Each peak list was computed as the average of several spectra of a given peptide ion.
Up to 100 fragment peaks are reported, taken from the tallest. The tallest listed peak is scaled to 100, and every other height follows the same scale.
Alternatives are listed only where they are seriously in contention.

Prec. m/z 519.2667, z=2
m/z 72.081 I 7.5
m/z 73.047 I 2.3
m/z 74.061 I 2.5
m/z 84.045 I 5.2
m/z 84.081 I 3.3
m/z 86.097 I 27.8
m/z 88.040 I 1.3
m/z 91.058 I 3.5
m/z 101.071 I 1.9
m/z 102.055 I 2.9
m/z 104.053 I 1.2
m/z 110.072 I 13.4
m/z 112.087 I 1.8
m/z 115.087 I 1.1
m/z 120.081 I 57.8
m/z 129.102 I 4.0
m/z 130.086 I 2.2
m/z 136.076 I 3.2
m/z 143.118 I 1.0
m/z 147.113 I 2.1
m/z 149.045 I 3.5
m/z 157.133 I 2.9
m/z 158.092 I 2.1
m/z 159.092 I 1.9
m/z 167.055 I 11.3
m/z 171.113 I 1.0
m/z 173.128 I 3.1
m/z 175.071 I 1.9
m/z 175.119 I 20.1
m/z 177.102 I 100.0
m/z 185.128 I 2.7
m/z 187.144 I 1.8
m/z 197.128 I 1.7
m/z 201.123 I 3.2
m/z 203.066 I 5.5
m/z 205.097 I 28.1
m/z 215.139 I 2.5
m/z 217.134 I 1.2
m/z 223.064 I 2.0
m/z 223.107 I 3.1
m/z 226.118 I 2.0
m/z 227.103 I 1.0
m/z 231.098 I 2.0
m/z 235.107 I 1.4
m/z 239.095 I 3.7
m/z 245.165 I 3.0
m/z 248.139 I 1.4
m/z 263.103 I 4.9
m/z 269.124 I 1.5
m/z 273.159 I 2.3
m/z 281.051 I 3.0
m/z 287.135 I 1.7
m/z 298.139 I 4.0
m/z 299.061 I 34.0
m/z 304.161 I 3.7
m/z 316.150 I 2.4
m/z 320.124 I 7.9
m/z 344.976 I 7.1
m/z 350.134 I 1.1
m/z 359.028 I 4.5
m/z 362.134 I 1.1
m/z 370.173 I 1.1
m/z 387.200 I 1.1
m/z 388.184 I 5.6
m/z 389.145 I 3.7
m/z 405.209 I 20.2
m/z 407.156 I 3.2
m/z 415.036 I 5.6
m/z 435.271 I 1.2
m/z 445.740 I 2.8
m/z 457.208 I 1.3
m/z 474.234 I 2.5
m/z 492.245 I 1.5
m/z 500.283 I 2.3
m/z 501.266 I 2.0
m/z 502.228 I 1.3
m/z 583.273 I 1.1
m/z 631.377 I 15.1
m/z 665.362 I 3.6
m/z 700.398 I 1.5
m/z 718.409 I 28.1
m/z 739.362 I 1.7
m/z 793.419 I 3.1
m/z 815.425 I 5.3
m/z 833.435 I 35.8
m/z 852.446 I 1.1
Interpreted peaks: y1 +R (175.119) | y2 +E (304.161) | y3 +T (405.209) | y5 +LL (631.377) | y6 +S (718.409) | y7 +D (833.435) | b2 +GF (205.097) | b3 +D (320.124) | b4 +S (407.156) | y1-NH3 (158.092) | y2-NH3 (287.135) | y3-H2O (387.200) | y3-NH3 (388.184) | y4-H2O (500.283) | y4-NH3 (501.266) | y6-H2O (700.398) | y7-H2O (815.425) | b4-H2O (389.145) | b5-H2O (502.228) | a2 (177.102) | internal-SL-CO (173.128) | internal-DS-CO (175.071) | internal-LT-CO (187.144) | internal-LT-H2O (197.128) | internal-SL (201.123) | internal-DS (203.066) | internal-LT (215.139) | internal-TE (231.098) | internal-FD-CO (235.107) | internal-FD (263.103) | internal-DSL-H2O (298.139) | internal-DSL (316.150) | internal-FDS (350.134) | immonium T (74.061) | immonium E-H2O (84.045) | immonium L/I (86.097) | immonium D (88.040) | immonium E (102.055) | immonium R-NH3 (112.087) | immonium F (120.081)
Interpretation: GFDSLLTER
Confidence: 0.99
Other possibilities: n/a
Elemental formula: C45H72N12O16
Calculated mass: 1036.5189 Da
Bond coverage: 6 of 8
Stretches of unproven order: G1-F2

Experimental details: Species: Escherichia coli. Fragmentation was carried out by HCD.